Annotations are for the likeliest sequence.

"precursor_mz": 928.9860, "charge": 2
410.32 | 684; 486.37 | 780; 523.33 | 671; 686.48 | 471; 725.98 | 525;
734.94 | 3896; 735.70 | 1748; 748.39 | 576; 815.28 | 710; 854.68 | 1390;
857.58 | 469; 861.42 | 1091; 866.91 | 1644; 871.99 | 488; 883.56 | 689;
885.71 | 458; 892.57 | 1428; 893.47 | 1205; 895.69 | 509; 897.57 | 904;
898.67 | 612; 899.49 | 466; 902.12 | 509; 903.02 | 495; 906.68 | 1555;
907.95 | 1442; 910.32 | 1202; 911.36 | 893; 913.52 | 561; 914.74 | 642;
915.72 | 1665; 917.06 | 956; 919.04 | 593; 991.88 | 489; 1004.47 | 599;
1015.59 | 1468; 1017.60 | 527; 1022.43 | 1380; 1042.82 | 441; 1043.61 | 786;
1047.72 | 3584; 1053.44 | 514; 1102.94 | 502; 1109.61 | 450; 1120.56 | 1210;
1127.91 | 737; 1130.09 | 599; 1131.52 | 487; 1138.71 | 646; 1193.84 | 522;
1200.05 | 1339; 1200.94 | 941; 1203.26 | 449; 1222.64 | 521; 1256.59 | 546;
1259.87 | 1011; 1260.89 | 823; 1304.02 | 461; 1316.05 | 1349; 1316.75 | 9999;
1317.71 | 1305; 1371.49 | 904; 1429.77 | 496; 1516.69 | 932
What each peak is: 486.37 y4 | 748.39 y6 +M(+15.99)D | 861.42 y7 +L | 1120.56 y9 +C(+57.02)V | 1316.75 y11 +PV | 1429.77 y12 +L | 1516.69 y13 +S | 871.99 y15^2+ +LL | 897.57 b8 | 1109.61 b10 +VL | 1256.59 b11 +M(+15.99) | 1371.49 b12 +D | 410.32 b4-H2O | 523.33 b5-H2O | 898.67 b8 isotope | 1317.71 y11 isotope
Interpretation: NLLSLPVC(+57.02)VLM(+15.99)DPDVR [confident]
Calculated monoisotopic mass: 1855.9536 Da
Precursor mass error: +2.1 ppm
Bonds covered: 10 of 15
Species: Mus musculus
Measured neutral mass: 1855.957 Da
Order not shown by the fragments: P6-V7, P13-R16

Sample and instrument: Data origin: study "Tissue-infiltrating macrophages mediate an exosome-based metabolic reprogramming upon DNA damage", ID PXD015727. The sample analysed here came from Mus musculus. The digest was prepared with trypsin. MS used: LTQ Orbitrap. Expect fragment mass errors of up to 0.5 m/z.